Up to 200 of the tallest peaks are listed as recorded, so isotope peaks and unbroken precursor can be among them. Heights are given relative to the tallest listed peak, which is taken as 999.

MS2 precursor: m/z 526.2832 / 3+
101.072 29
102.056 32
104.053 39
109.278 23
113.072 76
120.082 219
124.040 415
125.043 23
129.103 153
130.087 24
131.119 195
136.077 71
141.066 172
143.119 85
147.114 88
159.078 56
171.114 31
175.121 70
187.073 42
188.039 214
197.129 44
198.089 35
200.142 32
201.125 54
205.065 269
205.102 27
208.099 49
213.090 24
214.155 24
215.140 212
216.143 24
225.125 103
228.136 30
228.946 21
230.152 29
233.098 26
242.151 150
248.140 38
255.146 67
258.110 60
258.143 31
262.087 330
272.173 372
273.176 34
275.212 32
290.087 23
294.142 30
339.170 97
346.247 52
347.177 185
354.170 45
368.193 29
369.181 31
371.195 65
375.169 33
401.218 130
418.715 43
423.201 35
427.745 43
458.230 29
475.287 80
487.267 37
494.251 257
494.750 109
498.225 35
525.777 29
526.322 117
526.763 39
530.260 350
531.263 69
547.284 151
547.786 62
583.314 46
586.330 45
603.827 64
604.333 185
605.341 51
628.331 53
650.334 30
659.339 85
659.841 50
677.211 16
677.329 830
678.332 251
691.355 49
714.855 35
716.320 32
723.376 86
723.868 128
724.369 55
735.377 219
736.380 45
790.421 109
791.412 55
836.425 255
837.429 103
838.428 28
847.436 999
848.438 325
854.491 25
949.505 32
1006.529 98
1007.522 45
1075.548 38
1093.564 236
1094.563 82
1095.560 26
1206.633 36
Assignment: LQEISGLTMEEAKK
Confidence in the match: near certain
Molecular formula: C67H117N17O24S
Theoretical neutral mass: 1575.8178 Da
Precursor error: +6.3 ppm
Share of listed intensity explained: 29%
Cleavages seen: 12 of 13
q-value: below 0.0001
Neutral mass: 1575.828 Da
Fragment assignments: 101.072: imm. Q | 102.056: imm. E | 104.053: imm. M | 129.103: y1-H2O+ | 130.087: y1-NH3+ | 147.114: y1+ | 214.155: a2+ | 225.125: b2-NH3+ | 242.151: b2+ | 275.212: y2+ | 346.247: y3+ | 354.170: b3-NH3+ | 368.193: y6++ | 371.195: b3+ | 418.715: y7++ | 458.230: int(QEIS) | 475.287: y4+ | 547.284: y10++ | 547.786: y10++ iso1 | 586.330: y5-H2O+ | 603.827: y11++ | 604.333: y5+ | 605.341: y5+ iso1 | 628.331: b6+ | 659.339: y12-H2O++ | 659.841: y12-H2O++ iso1 | 723.376: y13-H2O++ | 723.868: y13-NH3++ | 724.369: y13-NH3++ iso1 | 735.377: y6+ | 736.380: y6+ iso1 | 836.425: y7+ | 837.429: y7+ iso1 | 838.428: y7+ iso2 | 949.505: y8+ | 1006.529: y9+ | 1075.548: y10-H2O+ | 1093.564: y10+ | 1094.563: y10+ iso1 | 1095.560: y10+ iso2 | 1206.633: y11+
Probably co-isolated: GM[Oxidation]GLFEEPR, 2+, precursor 526.25. Ions: 175.121: y1+ | 205.065: b2+ | 262.087: b3+ | 272.173: y2+ | 375.169: b4+ | 401.218: y3+ | 530.260: y4+ | 677.329: y5+ | 847.436: y7+

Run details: Conditions of this sample: material: cells; genotype: wild type; treatment: electron donor: methanol; dose: 20 mM; medium: sulfate basal medium with cobalt and vitamin B12; time: mid-exponential phase. Cleavage enzyme: trypsin. Spectra from Orbitrap Exploris 480, fragmentation method HCD.